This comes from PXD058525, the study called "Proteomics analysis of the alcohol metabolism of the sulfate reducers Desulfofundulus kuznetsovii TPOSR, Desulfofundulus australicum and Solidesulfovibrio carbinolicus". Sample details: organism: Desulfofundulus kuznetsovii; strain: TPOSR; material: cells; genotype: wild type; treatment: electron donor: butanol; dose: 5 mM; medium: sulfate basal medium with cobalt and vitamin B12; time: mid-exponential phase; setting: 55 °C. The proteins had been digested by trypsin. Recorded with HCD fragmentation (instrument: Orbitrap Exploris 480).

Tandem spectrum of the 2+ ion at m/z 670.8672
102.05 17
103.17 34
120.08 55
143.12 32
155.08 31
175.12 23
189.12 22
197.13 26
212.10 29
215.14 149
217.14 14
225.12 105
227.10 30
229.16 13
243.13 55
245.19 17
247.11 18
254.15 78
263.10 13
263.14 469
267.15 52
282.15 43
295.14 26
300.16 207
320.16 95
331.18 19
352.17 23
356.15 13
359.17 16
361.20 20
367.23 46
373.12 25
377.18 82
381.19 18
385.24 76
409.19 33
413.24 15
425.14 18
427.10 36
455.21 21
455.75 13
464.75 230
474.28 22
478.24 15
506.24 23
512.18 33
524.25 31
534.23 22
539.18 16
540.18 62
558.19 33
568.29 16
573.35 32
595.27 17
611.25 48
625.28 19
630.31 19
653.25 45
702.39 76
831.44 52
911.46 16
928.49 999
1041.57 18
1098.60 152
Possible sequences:
1. ELGLPEEVLWR | 0.99
Modified residues: none; Chemical formula: C62H97N15O18; Calculated mass: 1339.7136 Da; Mass error: +4.7 ppm; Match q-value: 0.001; Observed mass: 1339.720 Da
Peak labels: 102.05 -> a1 | 175.12 -> y1 | 215.14 -> a2 | 225.12 -> b2-H2O | 227.10 -> internal PE | 243.13 -> b2 | 282.15 -> b3-H2O | 300.16 -> b3 | 356.15 -> internal PEE | 361.20 -> y2 | 385.24 -> a4 | 413.24 -> b4 | 455.21 -> internal PEEV | 455.75 -> y7-H2O 2+ | 464.75 -> y7 2+ | 474.28 -> y3 | 573.35 -> y4 | 702.39 -> y5 | 831.44 -> y6 | 911.46 -> y7-NH3 | 928.49 -> y7 | 1041.57 -> y8 | 1098.60 -> y9